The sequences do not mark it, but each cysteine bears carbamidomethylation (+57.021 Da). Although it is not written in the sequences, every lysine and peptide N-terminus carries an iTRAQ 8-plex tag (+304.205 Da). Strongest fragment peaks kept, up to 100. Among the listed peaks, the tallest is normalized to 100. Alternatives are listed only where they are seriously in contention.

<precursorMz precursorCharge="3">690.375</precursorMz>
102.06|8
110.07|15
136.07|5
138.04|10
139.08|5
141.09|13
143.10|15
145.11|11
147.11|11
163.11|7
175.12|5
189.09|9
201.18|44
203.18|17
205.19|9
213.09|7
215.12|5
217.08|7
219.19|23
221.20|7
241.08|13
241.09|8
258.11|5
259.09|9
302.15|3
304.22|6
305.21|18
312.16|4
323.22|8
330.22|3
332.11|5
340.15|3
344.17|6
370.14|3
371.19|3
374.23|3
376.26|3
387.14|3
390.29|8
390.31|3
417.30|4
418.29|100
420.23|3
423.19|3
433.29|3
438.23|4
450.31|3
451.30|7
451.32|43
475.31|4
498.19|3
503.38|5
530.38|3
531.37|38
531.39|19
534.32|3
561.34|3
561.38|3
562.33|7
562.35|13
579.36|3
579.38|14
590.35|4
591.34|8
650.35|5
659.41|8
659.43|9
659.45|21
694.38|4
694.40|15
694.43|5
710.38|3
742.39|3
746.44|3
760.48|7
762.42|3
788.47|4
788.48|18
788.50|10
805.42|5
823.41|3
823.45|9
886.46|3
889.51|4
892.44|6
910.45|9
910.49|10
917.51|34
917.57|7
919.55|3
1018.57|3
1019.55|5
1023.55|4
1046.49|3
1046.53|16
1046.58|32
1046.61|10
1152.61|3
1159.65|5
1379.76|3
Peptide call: LIQEEELSEDQK 99%
Formula: C75[13C]14H149N21[15N]2O32 | Monoisotopic mass: 2068.1149 Da | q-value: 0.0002
Annotated peaks: E immonium at 102.06; int(SED) at 332.11; int(IQE) at 371.19; b1 at 418.29; y1 at 451.32; a2 at 503.38; b2 at 531.37; y2-NH3 at 562.35; y2 at 579.38; b3 at 659.45; y3 at 694.40; b4 at 788.48; y4-H2O at 805.42; y4 at 823.45; y5 at 910.49; b5 at 917.51; a6 at 1018.57; y6 at 1023.55; b6 at 1046.58; y7 at 1152.61; b7 at 1159.65

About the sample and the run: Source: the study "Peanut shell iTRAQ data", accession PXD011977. Species: Arachis hypogaea. Sample conditions: run type: fraction series; material: shell; extract: high-pH reversed-phase peptide fraction; itraq channels: mixed treatment conditions. Protease for the digest: trypsin. The instrument used was TripleTOF 5600.